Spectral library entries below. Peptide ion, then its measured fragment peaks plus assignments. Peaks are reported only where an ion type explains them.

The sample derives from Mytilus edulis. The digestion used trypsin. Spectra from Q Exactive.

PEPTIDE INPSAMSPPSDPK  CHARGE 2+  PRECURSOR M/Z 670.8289
104.053 -> 37 (immonium M)
129.102 -> 78 (y1-H2O)
130.086 -> 26 (y1-NH3)
147.113 -> 46 (y1)
211.107 -> 14 (b2-NH3)
226.154 -> 17 (y2-H2O)
228.134 -> 34 (b2)
238.118 -> 25 (int(PSA-H2O))
244.165 -> 94 (y2)
256.129 -> 26 (int(PSA))
397.168 -> 100 (int(PPSD))
526.250 -> 12 (y5-NH3)
557.266 -> 20 (y11++)
640.328 -> 89 (y6)
727.361 -> 46 (y7)
858.393 -> 25 (y8)
929.435 -> 27 (y9)
1016.469 -> 34 (y10)
1113.531 -> 29 (y11)
Est. probability: 99%